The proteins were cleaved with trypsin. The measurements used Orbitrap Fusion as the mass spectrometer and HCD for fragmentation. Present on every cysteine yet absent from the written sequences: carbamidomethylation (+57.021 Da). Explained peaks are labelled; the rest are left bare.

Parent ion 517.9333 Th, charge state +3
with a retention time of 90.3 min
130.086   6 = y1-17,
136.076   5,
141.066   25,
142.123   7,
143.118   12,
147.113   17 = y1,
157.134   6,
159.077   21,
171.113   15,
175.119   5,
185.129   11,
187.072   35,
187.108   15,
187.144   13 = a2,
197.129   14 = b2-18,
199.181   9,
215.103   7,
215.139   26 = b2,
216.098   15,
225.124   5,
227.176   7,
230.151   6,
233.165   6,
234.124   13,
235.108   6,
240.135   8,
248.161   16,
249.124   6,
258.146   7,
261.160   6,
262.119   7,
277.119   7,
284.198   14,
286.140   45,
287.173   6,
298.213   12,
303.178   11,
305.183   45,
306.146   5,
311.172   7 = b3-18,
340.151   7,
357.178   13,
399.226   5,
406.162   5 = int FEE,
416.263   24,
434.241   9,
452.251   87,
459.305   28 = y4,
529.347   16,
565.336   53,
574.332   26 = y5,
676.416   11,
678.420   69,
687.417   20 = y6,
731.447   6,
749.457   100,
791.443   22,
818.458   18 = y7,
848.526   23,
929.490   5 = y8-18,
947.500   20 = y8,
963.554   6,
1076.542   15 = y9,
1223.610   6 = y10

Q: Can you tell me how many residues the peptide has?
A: The peptide is 13 residues long.

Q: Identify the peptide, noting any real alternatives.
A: ITNFEEMLDGRVK
Confidence: firm, 99%
Further peaks fit a co-eluting peptide: ADVALIFGTK (2+), giving b2 187.072, y2 248.161, b3 286.140, y3 305.183, b4 357.178, y4 452.251, y5 565.336, y6 678.420, y7 749.457, y8 848.526, y9 963.554